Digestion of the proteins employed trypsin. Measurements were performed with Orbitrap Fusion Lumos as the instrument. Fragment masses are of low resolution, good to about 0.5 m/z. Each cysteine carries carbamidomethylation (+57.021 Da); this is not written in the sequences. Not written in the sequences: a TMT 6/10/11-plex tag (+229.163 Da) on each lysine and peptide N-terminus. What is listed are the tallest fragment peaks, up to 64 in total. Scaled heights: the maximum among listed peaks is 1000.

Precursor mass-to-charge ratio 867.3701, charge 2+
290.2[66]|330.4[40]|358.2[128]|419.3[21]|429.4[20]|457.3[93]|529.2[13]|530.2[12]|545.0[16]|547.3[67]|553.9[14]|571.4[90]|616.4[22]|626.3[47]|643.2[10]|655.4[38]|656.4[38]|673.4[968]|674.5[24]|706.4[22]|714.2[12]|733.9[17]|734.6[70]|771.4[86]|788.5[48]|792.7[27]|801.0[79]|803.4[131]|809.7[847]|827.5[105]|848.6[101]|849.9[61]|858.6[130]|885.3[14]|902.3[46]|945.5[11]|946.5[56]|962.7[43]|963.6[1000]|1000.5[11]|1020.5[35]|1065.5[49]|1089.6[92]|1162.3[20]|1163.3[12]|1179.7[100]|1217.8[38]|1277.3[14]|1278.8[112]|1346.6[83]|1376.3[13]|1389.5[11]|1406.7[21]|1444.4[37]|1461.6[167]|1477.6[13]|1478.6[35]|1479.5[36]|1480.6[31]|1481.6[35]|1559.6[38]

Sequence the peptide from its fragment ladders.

At charge 2+, a precursor m/z of 867.3701 gives a neutral mass of 1732.726 Da.

y ladder from the C-terminus, baseline water + proton = 19.018:
y2 290.2: +271.2 = a mass that would fit D + R
y3 419.3: +129.1 = E
y4 547.3: +128.0 = Q
y6 771.4: +224.1 = a mass that would fit H + S
Interval from the last y ion to the full peptide (MH+): 962.3 = a gap (residues unknown)

From a start of one proton (1.007), the b ions read from the N-terminal end:
b1 358.2: +357.2 = Q with the terminal +229.16
b2 457.3: +99.1 = V
b3 571.4: +114.1 = N
b4 734.6: +163.2 = Y
b5 848.6: +114.0 = N
b6 963.6: +115.0 = D
b7 1020.5: +56.9 = G
b(n) 1559.6: +539.1 = a gap (residues unknown)
Delta (MH+ - H2O - last b): 156.1 = R

From b 1020.5, y 547.3 and the neutral mass: 166.9 = a gap (residues unknown)
From b 1559.6, y 290.2 and the neutral mass: 115.1 = D

From these steps alone: QVNYNDG<166.9>QEDR.

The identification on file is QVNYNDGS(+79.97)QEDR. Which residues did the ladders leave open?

Gap 166.9 -> S(+79.97) (166.998)
The whole peptide comes to 1732.726 Da, against 1732.726 measured.

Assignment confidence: 0.99
Fragment annotation: {"290.2": "y2", "330.4": "a1", "358.2": "b1", "419.3": "y3", "429.4": "a2", "457.3": "b2", "547.3": "y4", "571.4": "b3", "616.4": "y5-98", "673.4": "y6-98", "674.5": "y6-98 13C", "706.4": "a4", "734.6": "b4", "771.4": "y6", "788.5": "y7-98", "848.6": "b5", "858.6": "precursor-18^2", "902.3": "y8-98", "946.5": "b6-17", "963.6": "b6", "1020.5": "b7", "1065.5": "y9-98", "1089.6": "b8-98", "1179.7": "y10-98", "1217.8": "b9-98", "1278.8": "y11-98", "1346.6": "b10-98", "1461.6": "b11-98", "1559.6": "b11"}